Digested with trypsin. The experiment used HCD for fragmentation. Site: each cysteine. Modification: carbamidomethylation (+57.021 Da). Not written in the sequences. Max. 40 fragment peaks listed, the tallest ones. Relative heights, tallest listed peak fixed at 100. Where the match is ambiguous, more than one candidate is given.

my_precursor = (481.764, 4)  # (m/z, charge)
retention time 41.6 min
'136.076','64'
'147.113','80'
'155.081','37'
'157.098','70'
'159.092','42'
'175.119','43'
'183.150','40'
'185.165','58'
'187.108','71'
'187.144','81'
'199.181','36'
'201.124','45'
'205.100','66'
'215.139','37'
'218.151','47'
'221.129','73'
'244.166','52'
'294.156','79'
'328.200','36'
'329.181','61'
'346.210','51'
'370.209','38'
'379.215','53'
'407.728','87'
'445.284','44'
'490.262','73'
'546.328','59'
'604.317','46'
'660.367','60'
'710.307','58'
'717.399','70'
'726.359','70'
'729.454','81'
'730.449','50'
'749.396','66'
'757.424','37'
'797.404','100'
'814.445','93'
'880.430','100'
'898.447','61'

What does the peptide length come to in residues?
It has 19 residues.

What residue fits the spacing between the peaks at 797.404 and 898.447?
The gap is 101.043, which matches threonine (T), residue mass 101.048.

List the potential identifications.
VGHVEGFATIVGPNTVQAK
Assignment confidence: secure
Alternative assignments: none close

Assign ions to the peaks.
mz,ion
147.113,y1
155.081,int(GP)
157.098,b2
187.144,int(TI-CO)
201.124,y2-NH3
205.100,int(GF)
215.139,int(TI)
218.151,y2
294.156,b3
328.200,y3-H2O
329.181,y3-NH3
346.210,y3
370.209,y7-H2O++
379.215,y7++
407.728,y8++
445.284,y4
546.328,y5
660.367,y6
726.359,b7
757.424,y7
797.404,b8
814.445,y8
880.430,b9-H2O
898.447,b9

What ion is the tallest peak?
What appears at m/z 880.430 is b9-H2O, namely the first 9 residues (VGHVEGFAT), charge 1+ after loss of water.

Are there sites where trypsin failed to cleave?
None.